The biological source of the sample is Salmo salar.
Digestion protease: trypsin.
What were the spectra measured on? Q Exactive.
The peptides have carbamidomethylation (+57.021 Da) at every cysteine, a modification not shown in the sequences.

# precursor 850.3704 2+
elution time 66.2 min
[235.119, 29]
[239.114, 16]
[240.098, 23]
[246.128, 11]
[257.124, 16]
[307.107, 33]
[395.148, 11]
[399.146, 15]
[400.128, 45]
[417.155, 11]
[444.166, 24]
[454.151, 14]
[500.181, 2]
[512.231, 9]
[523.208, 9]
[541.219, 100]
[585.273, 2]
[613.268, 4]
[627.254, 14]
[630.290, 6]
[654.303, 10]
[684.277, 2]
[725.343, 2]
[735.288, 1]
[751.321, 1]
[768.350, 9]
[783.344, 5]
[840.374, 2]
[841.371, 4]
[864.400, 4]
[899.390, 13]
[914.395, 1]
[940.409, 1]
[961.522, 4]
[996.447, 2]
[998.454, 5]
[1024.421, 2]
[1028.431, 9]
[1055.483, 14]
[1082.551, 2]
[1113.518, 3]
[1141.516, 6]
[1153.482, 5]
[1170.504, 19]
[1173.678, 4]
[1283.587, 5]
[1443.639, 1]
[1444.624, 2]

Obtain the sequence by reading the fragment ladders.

Precursor neutral mass is 1698.726 Da (m/z 850.3704, charge state 2+).

y ladder as read from the C-terminus, with water plus a proton (19.018) as the base:
y2 307.107: +288.089 = a gap (could be C(+57.02) + Q, in either order)
y3 444.166: +137.059 = H
y4 541.219: +97.053 = P
y5 654.303: +113.084 = L/I
y6 768.350: +114.047 = N
y7 899.390: +131.040 = M
y8 998.454: +99.064 = V
y9 1055.483: +57.029 = G
y10 1170.504: +115.021 = maybe D
y11 1283.587: +113.083 = L/I
Last y -> MH+ (whole peptide): 416.15 = an open gap

b ladder from the N-terminus, baseline proton = 1.007:
b2 257.124: +256.117 = maybe Q + Q
b3 417.155: +160.031 = C(+57.02)

The steps fix {256.117}CL{115.021}GVMNLPH{288.089}, where a mass stands for residues that they leave open. Mass does not tell L from I, so L stands for either.

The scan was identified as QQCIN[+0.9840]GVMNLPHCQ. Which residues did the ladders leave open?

256.117 = QQ (calculated 256.117)
115.021 = N[+0.9840] (calculated 115.027)
288.089 = C[+57.0215]Q (calculated 288.089)
Its calculated mass is 1698.728 Da, and the precursor gives 1698.726.

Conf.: 0.99
Assigned peaks: 541.219 [y4] | 400.128 [b3-NH3] | 307.107 [y2] | 235.119 [internal-PH] | 444.166 [y3] | 240.098 [b2-NH3] | 1170.504 [y10] | 239.114 [b2-H2O] | 257.124 [b2] | 399.146 [b3-H2O] | 1055.483 [y9] | 627.254 [b5-H2O] | 899.390 [y7] | 395.148 [internal-PHC] | 417.155 [b3] | 654.303 [y5] | 768.350 [y6] | 512.231 [b4-H2O] | 1028.431 [b9-H2O] | 523.208 [y4-H2O] | 1141.516 [b10-H2O] | 1153.482 [y10-NH3] | 1283.587 [y11] | 998.454 [y8] | 783.344 [b7-H2O] | 841.371 [parent-H2O^2] | 684.277 [b6-H2O] | 751.321 [y6-NH3]